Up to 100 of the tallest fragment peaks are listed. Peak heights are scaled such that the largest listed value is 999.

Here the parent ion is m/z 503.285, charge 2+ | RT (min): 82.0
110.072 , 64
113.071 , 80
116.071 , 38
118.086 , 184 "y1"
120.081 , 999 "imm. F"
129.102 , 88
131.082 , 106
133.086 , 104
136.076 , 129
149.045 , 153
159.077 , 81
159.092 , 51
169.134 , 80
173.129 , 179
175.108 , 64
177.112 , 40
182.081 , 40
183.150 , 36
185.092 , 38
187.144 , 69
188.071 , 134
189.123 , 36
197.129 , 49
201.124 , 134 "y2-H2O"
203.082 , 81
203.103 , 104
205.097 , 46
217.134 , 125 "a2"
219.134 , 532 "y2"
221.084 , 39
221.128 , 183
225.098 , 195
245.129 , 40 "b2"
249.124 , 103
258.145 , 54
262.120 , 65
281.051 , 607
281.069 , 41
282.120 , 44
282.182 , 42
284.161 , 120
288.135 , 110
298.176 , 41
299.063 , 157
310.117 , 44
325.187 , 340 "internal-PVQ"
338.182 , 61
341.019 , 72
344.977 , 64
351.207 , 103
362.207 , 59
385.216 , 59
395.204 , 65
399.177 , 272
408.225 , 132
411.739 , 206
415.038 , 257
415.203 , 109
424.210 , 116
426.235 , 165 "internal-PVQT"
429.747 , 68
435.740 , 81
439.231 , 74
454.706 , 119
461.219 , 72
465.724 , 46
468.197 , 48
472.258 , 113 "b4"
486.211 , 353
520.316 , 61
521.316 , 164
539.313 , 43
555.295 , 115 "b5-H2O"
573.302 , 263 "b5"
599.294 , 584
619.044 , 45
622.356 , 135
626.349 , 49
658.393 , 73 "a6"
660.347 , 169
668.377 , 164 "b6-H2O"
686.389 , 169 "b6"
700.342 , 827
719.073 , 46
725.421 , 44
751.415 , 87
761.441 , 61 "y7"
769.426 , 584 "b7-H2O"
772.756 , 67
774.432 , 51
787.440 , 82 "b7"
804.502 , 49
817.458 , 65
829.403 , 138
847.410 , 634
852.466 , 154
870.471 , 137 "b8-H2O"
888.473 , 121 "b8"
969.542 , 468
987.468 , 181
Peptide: FPVQTITTV (very strong, 99%)
Modified residues: none
Molecular formula: C47H76N10O14
Calculated mass: 1004.5542 Da
Share of listed intensity explained: 30%
Bonds covered: 6 of 8
Protein match: BLOC-2 complex member HPS5 (HPS5, Q9UPZ3)
Protein positions: 167-175
Protein's organism: Homo sapiens
Neutral mass: 1004.555 Da
Probably mixed in: GTFTLSHGW, charge 2, m/z 503.24; its peaks: 159.08 = b2; 205.10 = y1; 262.12 = y2; 399.18 = y3; 486.21 = y4; 599.29 = y5; 700.34 = y6; 847.41 = y7

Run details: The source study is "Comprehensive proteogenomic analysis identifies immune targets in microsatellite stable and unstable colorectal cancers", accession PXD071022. The sample analysed here came from Homo sapiens. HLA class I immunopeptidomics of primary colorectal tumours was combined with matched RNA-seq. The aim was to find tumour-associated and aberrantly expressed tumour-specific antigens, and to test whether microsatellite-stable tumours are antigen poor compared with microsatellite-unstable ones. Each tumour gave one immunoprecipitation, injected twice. Sample conditions: material: primary tumor tissue (colon); clinical group: colorectal adenocarcinoma; extract: HLA class I peptides (W6/32 immunoprecipitation). Undigested sample; no protease applied. Acquisition was done on Orbitrap Ascend.